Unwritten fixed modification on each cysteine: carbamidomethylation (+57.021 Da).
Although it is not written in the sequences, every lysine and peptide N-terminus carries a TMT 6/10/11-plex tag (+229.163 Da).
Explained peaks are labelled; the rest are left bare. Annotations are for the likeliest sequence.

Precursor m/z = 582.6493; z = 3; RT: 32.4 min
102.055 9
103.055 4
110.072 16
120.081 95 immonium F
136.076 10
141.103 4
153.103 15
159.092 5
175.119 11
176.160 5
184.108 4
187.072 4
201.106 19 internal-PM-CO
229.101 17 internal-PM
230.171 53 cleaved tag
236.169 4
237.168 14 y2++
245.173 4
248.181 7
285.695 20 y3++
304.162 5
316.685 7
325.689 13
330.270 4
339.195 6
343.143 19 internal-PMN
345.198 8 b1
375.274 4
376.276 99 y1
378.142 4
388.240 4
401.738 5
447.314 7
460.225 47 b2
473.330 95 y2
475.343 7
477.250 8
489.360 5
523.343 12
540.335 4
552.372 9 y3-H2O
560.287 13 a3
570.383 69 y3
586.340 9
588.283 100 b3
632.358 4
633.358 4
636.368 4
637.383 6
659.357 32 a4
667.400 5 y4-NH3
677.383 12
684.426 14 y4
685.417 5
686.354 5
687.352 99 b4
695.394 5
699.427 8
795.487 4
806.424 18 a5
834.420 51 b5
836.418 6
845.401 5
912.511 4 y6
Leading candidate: DDQVFPMNPPK (confidence 99%)
Mods: only the fixed ones
Chemical formula: C73[13C]8H126N16[15N]2O22S
Theoretical neutral mass: 1744.9224 Da
Precursor mass error: +2.1 ppm
Share of listed intensity explained: 77%
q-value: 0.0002
Residues the ladder does not order: P6-M7

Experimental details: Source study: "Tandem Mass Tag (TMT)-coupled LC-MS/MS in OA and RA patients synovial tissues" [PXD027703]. The sample was obtained from Homo sapiens. Sample conditions: run type: fraction series; material: synovial tissue; mixed groups: rheumatoid arthritis pools and osteoarthritis pools; extract: high pH reversed-phase peptide fraction. The protein sample was treated with trypsin for digestion. MS instrument: Q Exactive | fragmentation: HCD.